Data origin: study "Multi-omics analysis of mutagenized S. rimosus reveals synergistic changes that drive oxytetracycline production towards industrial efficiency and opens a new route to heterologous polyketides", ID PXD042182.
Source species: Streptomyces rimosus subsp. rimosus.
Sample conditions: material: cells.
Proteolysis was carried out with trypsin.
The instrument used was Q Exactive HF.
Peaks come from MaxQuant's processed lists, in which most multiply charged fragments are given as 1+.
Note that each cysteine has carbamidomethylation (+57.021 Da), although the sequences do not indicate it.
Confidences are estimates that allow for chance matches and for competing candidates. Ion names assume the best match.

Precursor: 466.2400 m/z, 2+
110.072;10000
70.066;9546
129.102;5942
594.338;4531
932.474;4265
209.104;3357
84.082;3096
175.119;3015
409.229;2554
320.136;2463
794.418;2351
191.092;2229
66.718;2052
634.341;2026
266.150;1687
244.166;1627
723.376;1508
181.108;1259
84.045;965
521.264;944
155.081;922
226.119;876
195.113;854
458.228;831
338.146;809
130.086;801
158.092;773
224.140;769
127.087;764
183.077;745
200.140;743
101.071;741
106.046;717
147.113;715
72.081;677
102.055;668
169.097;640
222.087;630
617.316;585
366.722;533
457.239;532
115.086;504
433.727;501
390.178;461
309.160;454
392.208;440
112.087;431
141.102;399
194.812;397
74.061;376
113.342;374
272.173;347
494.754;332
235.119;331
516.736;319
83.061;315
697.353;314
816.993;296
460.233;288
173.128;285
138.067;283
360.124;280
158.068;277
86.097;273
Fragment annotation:
175.119 y1
272.173 y2
594.338 y6
723.376 y7
794.418 y8
209.104 b2
338.146 b3
158.092 y1-NH3
191.092 b2-H2O
320.136 b3-H2O
181.108 a2
457.239 parent-H2O 2+
127.087 internal PG-CO
141.102 internal PA-CO
155.081 internal PG
169.097 internal PA
226.119 internal APG
266.150 internal PAP
70.066 immonium P
84.045 immonium E-H2O
102.055 immonium E
110.072 immonium H
112.087 immonium R-NH3
Best match: HAEPAPGPR
Certainty: high
PTMs: none
Molecular formula: C40H62N14O12
Error: -1.8 ppm
Explained intensity: 56%
Cleavages seen: 5 of 8
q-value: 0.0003
Order not fixed by the main ion series: P4-G7